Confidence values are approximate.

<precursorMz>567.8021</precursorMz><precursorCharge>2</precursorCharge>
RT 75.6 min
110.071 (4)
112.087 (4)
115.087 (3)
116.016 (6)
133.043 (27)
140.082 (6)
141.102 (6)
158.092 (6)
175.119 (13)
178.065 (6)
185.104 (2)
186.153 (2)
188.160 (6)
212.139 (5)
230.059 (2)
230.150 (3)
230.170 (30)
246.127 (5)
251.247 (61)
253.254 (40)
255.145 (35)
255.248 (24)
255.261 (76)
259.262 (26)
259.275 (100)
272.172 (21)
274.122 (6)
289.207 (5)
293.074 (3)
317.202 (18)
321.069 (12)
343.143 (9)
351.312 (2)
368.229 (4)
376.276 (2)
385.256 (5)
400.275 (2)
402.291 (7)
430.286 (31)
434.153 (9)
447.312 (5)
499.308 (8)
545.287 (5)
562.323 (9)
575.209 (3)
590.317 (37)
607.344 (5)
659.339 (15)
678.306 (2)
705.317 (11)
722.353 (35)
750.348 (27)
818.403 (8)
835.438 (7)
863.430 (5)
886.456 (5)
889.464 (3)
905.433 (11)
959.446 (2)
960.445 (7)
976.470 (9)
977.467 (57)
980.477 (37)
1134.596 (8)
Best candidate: [TMT6plex]-TVC[Carbamidomethyl]C[Carbamidomethyl]LPR
Estimated confidence: 0.98
Alternative assignments: none close
Mods: a TMT 6/10/11-plex tag on the N-terminus, carbamidomethylation on C3 and carbamidomethylation on C4 | Calculated monoisotopic mass: 1133.5888 Da | Matched intensity: 35% | Bond coverage: 5 of 6 | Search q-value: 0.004
Fragment ions:
175.119 y1
272.172 y2
385.256 y3
545.287 y4
705.317 y5
430.286 b2
590.317 b3
750.348 b4
863.430 b5
158.092 y1-17
255.145 y2-17
368.229 y3-17
402.291 a2
562.323 a3
722.353 a4
835.438 a5
1134.596 parent
434.153 int. C[Carbamidomethyl]C[Carbamidomethyl]L
112.087 imm. R-17
133.043 imm. C(cam)
230.170 cleaved tag

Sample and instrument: Taxon: Mytilus galloprovincialis. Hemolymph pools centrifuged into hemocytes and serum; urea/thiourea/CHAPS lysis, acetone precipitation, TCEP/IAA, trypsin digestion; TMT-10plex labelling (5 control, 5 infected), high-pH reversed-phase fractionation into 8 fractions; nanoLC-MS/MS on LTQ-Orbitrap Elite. Sample details: run type: fraction series; material: hemocytes; tmt mix: 5 control and 5 Vibrio splendidus infected pools; fraction: high pH fraction 6. Digestion enzyme: trypsin. Recorded on LTQ Orbitrap Elite.